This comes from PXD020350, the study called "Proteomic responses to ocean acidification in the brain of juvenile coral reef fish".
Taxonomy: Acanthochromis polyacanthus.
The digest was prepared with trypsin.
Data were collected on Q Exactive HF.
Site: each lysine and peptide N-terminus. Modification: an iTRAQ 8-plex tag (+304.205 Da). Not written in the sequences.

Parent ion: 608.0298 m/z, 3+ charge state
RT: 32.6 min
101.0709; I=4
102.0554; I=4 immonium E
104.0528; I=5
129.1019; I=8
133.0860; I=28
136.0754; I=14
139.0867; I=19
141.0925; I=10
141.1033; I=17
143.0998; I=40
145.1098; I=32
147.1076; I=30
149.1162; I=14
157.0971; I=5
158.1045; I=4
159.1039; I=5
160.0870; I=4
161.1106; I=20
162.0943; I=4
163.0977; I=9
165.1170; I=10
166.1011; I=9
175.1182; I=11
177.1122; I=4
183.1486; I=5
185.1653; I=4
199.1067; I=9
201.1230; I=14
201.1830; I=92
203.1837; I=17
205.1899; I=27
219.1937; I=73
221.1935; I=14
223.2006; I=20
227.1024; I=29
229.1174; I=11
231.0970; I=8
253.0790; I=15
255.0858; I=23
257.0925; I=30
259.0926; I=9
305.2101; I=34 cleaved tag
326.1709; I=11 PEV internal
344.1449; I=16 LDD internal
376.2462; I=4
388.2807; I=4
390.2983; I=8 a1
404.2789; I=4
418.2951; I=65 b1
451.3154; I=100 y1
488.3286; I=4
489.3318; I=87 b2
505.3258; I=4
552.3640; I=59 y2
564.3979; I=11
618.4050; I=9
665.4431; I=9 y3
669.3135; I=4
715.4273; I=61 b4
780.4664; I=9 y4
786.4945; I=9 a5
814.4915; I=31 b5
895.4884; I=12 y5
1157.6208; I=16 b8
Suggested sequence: LAPEVLDDLTK (99%)
Modifications: only the fixed ones | Explained intensity: 41% | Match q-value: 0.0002 | Species: Acanthochromis polyacanthus